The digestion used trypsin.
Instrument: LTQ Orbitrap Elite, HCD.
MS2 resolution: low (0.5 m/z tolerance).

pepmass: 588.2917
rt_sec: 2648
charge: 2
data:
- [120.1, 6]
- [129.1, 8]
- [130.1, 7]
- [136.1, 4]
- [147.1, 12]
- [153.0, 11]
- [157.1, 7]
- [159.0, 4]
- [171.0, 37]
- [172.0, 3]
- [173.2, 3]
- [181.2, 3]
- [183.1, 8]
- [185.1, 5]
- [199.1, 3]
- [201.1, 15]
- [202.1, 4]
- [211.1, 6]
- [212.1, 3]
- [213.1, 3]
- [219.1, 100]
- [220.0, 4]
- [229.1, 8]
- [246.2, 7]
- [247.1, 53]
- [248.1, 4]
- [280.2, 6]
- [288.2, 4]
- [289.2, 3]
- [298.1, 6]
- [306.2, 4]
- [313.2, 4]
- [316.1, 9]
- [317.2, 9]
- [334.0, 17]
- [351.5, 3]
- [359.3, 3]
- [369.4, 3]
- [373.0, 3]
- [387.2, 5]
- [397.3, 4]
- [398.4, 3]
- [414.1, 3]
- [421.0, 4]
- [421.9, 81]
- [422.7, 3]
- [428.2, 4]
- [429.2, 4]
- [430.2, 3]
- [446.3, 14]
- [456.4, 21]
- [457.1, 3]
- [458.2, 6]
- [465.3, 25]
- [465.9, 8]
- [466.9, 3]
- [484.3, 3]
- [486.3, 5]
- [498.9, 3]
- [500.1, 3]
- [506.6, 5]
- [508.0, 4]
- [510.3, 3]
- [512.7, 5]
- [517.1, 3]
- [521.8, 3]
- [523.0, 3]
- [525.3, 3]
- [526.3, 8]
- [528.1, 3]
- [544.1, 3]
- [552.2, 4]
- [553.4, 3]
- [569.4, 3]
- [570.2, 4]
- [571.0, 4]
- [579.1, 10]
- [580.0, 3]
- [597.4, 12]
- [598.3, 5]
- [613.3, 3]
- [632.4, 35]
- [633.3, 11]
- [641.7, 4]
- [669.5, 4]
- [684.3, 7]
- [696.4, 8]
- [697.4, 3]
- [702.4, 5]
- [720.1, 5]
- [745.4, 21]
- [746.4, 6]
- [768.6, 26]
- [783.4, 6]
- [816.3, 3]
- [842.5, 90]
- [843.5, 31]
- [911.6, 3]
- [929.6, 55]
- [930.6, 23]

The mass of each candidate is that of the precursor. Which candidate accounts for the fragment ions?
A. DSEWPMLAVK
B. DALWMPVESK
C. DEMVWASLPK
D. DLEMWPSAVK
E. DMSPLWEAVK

Final answer: E, DMSPLWEAVK.

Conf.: near certain
Peak labels: 219.1 a2, 842.5 y7, 421.9 y7²⁺, 929.6 y8, 247.1 b2, 632.4 y5, 843.5 y7 isotope, 465.3 y8²⁺, 930.6 y8 isotope, 456.4 y8-H2O²⁺, 745.4 y6, 334.0 b3, 446.3 y4, 147.1 y1, 633.3 y5 isotope, 579.1 precursor-H2O²⁺, 317.2 y3, 316.1 b3-H2O, 526.3 b5-H2O, 129.1 y1-H2O, 229.1 b2-H2O, 246.2 y2, 746.4 y6 isotope, 159.0 immonium W, 306.2 a3